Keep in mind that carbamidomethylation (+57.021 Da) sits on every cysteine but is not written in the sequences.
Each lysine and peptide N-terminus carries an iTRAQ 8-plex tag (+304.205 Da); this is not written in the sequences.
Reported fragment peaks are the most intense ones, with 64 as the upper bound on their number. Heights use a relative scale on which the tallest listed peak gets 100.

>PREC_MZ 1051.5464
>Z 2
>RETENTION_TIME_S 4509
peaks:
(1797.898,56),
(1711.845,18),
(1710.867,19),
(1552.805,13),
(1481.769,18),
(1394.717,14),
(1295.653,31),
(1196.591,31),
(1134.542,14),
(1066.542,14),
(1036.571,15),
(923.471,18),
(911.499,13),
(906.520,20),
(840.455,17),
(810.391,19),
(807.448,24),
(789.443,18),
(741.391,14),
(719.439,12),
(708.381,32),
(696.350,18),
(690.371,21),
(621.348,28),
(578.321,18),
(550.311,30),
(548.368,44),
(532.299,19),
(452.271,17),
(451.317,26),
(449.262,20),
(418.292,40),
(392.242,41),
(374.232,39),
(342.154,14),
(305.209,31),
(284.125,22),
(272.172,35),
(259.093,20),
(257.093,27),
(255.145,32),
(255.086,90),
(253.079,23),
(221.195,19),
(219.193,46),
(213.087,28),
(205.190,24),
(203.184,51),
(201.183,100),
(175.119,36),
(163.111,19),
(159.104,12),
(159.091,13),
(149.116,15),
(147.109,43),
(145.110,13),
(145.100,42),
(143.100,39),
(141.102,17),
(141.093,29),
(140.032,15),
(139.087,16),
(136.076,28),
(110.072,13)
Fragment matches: 136.076 -> immonium Y, 175.119 -> y1, 255.145 -> y2-NH3, 272.172 -> y2, 392.242 -> b1, 449.262 -> b2, 532.299 -> b3-H2O, 550.311 -> b3, 621.348 -> b4, 690.371 -> b5-H2O, 696.350 -> y5, 708.381 -> b5, 741.391 -> y12(2+), 789.443 -> b6-H2O, 807.448 -> b6, 810.391 -> y6, 906.520 -> b7, 923.471 -> y7, 1036.571 -> y8, 1066.542 -> b8, 1196.591 -> y9, 1295.653 -> y10, 1394.717 -> y11, 1481.769 -> y12, 1552.805 -> y13, 1710.867 -> y15
Rank 1: SGTASVVCLLNNFYPR
Confidence in the match: very high, 99%
Also possible: none close
Mods: only the fixed ones
Chemical formula: C86[13C]7H148N25[15N]O27S
Calculated mass: 2101.0933 Da
Mass error: -7.2 ppm
Intensity explained: 36%
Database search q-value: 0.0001
Residues whose order the peaks leave open: N12-Y14

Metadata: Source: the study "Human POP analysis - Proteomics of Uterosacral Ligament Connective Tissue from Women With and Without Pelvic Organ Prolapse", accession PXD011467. The sample was obtained from Homo sapiens. Sample details: material: uterosacral ligament connective tissue. Digestion enzyme: trypsin. Instrument for these spectra: Q Exactive.